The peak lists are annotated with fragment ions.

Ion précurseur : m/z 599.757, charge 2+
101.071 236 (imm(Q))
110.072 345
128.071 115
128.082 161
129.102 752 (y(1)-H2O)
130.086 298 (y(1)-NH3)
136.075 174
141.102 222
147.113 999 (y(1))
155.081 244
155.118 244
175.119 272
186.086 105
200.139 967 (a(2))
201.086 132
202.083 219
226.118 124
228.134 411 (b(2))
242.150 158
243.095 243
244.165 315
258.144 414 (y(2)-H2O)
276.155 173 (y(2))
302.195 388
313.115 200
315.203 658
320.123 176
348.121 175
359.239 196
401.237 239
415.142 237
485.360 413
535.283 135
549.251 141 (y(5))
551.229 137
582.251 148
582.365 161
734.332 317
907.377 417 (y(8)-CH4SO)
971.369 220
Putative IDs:
* NIM[Oxidation]QM[Oxidation]SADEK (highly likely)
Mods: oxidation on M3 and oxidation on M5
Bonds covered: 4 of 9
Protein: 5,6-dihydroxyindole-2-carboxylic acid oxidase (tyrp1b, Q6DGE4)
Position in protein: 122-131
Taxon: Danio rerio

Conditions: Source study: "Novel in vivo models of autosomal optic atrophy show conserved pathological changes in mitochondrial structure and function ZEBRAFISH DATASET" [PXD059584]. Taxon: Danio rerio. Peptides were generated by digestion with trypsin. What were the spectra measured on? Q Exactive. The software merged each recognised isotope cluster into one peak at charge 1.